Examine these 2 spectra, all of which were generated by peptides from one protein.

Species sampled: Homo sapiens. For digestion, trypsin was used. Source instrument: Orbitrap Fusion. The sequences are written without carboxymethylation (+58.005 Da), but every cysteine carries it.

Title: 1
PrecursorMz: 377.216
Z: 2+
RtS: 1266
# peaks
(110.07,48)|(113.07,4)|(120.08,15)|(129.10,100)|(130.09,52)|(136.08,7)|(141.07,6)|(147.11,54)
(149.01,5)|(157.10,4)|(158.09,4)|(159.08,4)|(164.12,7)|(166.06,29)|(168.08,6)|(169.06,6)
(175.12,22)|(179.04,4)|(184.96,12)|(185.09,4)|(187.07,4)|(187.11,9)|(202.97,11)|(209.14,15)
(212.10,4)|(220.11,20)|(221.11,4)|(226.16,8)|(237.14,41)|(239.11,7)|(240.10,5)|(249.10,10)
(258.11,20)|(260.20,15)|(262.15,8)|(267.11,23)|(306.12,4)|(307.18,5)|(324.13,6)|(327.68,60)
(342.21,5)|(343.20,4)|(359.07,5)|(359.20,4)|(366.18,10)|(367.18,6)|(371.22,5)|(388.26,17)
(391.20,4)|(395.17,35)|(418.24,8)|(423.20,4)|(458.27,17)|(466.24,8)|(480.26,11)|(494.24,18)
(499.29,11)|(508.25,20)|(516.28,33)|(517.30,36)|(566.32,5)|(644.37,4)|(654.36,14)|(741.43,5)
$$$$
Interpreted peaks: y1 +K = 147.11; y2 +L = 260.20; y4 +GA = 388.26; y5 +E = 517.30; y6 +H = 654.36; y6 2+ = 327.68; b2 +VH = 237.14; b3 +E = 366.18; b4 +G = 423.20; b4 2+ = 212.10; b5 +A = 494.24; y1-H2O = 129.10; y1-NH3 = 130.09; y5-H2O = 499.29; a2 = 209.14; a5 = 466.24; internal EG-CO = 159.08; internal EG-H2O = 169.06; internal EG = 187.07; internal HE-CO = 239.11; internal EGA-H2O = 240.10; internal HE-H2O = 249.10; internal EGA = 258.11; internal HE = 267.11; internal HEG-H2O = 306.12; internal HEG = 324.13; internal HEGA = 395.17; immonium H = 110.07
First choice: VHEGALK
Confidence: confident

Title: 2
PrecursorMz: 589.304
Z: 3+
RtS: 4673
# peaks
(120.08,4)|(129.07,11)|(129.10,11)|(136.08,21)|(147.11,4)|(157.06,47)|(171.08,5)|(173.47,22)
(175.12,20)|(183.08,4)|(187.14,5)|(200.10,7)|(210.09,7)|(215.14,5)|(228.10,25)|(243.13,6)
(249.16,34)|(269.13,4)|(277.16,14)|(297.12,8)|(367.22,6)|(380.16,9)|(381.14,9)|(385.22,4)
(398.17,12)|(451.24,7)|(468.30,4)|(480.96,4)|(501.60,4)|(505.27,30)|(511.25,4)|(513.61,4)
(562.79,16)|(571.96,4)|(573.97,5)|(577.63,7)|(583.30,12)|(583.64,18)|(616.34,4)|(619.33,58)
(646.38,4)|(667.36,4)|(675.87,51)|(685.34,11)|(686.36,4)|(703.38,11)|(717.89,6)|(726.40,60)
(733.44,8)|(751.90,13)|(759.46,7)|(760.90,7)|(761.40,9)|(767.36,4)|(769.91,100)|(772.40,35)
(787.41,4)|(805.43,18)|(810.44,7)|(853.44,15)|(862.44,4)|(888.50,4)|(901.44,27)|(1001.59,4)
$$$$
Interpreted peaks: y1 +R = 175.12; y5 = 685.34; y7 +PA = 853.44; y8 2+ +R = 505.27; y9 2+ +D = 562.79; y10 2+ +I = 619.33; y11 2+ +L = 675.87; y12 2+ +T = 726.40; y13 2+ +S = 769.91; y13 3+ = 513.61; y14 2+ +A = 805.43; b1 +[+27.9949]-Q = 157.06; b2 +A = 228.10; y11-NH3 2+ = 667.36; y12-NH3 2+ = 717.89; y13-H2O 2+ = 760.90; y13-NH3 2+ = 761.40; b2-H2O = 210.09; b3-H2O = 297.12; b4-H2O = 398.17; a1 = 129.07; a2 = 200.10; prec-H2O 3+ = 583.30; internal TL-CO = 187.14; internal TL = 215.14; internal IDR = 385.22; immonium F = 120.08; prec-H2O 3+ isotope = 583.64
First choice: [+27.9949]-QASTLIDRPAPHFER
Confidence: fairly confident

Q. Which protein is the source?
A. Band 4.1-like protein 2 (EPB41L2, O43491).

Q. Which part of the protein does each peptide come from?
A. QASTLIDRPAPHFER (527-541), VHEGALK (829-835).

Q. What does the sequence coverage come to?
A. The coverage comes to 22 of 1005 residues, or 2%.